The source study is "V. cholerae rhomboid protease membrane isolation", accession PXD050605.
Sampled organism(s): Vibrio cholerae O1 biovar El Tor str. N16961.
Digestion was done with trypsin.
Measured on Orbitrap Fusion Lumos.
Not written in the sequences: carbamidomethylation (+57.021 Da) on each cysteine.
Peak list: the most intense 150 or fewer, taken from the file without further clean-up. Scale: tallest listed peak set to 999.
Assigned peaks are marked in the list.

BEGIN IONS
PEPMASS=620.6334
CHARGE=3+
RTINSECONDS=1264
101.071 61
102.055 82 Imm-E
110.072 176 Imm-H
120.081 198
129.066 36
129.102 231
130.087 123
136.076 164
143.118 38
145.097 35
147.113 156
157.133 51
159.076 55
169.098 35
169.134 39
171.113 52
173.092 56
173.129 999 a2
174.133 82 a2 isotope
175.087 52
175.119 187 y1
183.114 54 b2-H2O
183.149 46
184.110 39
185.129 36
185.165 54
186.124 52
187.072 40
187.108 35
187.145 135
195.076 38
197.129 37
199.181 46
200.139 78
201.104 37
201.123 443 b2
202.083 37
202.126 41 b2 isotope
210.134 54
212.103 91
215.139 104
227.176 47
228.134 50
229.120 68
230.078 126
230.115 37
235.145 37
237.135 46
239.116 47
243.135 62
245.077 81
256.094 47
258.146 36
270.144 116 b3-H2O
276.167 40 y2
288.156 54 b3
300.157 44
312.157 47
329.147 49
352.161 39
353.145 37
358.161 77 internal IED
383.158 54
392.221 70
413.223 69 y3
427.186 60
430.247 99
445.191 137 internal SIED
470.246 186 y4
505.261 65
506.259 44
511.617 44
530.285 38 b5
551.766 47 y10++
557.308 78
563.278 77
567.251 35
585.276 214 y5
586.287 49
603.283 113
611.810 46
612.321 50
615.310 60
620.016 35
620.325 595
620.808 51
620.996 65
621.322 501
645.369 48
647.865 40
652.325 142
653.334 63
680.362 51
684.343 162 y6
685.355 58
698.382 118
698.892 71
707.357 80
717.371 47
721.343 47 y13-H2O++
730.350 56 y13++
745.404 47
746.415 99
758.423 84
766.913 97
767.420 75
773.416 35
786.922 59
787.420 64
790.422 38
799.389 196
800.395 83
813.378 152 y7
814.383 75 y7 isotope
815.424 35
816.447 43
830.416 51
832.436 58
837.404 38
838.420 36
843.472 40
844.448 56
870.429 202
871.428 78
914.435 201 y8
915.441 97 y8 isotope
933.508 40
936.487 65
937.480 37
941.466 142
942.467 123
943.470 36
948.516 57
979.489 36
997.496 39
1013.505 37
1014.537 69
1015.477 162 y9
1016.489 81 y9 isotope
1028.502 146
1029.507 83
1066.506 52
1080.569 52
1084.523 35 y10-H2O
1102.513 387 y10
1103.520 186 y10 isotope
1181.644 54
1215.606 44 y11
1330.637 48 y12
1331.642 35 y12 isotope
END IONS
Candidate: SLSIEDISTTEVDGHTR - highly likely
Modifications: none | Molecular formula: C76H126N22O32 | Bonds covered: 15 of 16 | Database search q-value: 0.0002 | Protein match: Lipoprotein (VC_1895, Q9KQV3) | Stretches of unproven order: S1-L2